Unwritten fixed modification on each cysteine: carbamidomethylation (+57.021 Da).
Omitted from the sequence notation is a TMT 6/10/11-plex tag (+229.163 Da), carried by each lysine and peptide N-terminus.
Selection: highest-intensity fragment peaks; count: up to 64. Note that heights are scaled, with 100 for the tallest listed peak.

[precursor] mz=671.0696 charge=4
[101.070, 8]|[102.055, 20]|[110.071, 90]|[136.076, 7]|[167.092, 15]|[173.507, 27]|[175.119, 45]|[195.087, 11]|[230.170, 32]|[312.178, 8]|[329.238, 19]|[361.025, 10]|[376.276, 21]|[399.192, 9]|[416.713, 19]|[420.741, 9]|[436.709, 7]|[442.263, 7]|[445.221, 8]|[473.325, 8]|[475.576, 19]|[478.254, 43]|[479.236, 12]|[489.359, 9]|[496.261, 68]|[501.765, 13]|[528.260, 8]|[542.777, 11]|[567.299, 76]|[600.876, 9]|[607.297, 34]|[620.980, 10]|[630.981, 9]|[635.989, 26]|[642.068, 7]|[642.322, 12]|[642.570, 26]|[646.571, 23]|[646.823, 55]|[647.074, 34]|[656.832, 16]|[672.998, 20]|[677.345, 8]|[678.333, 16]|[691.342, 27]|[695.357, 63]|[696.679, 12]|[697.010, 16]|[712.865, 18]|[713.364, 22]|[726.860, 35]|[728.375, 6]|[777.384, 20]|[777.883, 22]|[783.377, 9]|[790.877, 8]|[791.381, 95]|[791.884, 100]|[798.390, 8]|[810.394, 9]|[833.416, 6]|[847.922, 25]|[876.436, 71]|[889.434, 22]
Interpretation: VPREEDEEVS(ph)AELGHQAPSHR
Match confidence: confident
Not ruled out: -
Chemical formula: C106[13C]4H175N33[15N]O42P; Calculated mass: 2680.2445 Da; Error: +1.8 ppm; Explained intensity: 74%; Bonds covered: 14 of 20; Protein: Sarcoplasmic reticulum histidine-rich calcium-binding protein (HRC, P23327); Residues: 422-442; Protein's organism: Homo sapiens
Annotation:
101.070 imm. Q
102.055 imm. E
110.071 imm. H
167.092 int GH-CO
175.119 y1
195.087 int GH
230.170 intact tag
312.178 y2
329.238 b1
416.713 y7++
420.741 b5++
436.709 y8-NH3++
445.221 y8++
478.254 b6++
479.236 y4-NH3
496.261 y4
501.765 y9++
542.777 b7++
567.299 y5
607.297 b8++
646.571 precursor-H3PO4++++
646.823 precursor-H3PO4++++ isotope
647.074 precursor-H3PO4++++ 2nd isotope
656.832 b9++
677.345 y6-H2O
678.333 y6-NH3
691.342 b10-H3PO4++
695.357 y6
726.860 b11-H3PO4++
791.381 b12-H3PO4++
791.884 b12-H3PO4++ isotope
847.922 b13-H3PO4++
876.436 b14-H3PO4++
889.434 y8

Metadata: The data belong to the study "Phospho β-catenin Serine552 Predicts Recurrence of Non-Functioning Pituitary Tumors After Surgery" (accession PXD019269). Sample: Homo sapiens. SDS lysis of frozen tumour tissue, pooling per subgroup, trypsin digestion, TMT 4-plex labelling, basic pH RP fractionation into 12 fractions, TiO2 phosphopeptide enrichment; nanoLC-MS/MS on Orbitrap Fusion/Velos, HCD, data-dependent. Sample details: material: pituitary tumour tissue; clinical group: non-functioning pituitary tumour; extract: TiO2 phosphopeptide enrichment; tmt channels: non-invasive/non-recurrent (126), invasive (127, 129), recurrent (130); fraction: bRPLC fraction 2. Digestion protease: trypsin. The data were collected using HCD fragmentation.